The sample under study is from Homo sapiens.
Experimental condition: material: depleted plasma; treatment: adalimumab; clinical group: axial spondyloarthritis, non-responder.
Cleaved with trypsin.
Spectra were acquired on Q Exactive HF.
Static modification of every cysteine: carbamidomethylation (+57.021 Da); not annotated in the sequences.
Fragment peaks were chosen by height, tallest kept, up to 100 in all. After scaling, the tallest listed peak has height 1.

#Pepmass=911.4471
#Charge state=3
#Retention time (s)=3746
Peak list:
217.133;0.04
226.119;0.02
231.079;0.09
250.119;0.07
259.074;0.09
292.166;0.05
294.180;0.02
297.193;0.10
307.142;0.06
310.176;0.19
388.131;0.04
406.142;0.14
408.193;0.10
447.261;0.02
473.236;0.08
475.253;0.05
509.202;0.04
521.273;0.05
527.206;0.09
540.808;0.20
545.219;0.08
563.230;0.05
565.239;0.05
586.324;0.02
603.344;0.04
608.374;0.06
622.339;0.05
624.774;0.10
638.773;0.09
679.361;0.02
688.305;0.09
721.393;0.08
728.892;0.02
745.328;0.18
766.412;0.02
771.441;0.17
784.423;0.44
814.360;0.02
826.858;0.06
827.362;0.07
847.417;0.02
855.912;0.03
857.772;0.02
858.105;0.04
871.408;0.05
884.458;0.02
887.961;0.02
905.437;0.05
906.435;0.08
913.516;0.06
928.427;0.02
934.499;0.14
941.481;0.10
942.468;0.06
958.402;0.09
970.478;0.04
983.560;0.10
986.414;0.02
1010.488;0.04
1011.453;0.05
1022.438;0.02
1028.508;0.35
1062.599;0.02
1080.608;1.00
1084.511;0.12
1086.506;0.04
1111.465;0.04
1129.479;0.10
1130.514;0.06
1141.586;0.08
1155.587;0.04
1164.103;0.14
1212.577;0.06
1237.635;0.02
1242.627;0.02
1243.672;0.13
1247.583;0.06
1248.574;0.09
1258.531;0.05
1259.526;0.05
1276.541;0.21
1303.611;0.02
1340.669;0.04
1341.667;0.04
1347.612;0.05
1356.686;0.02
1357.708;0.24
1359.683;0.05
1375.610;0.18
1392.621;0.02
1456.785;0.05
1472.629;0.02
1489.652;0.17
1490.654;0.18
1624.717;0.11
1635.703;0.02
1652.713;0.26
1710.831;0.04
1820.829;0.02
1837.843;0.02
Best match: none found
Observed mass: 2731.319 Da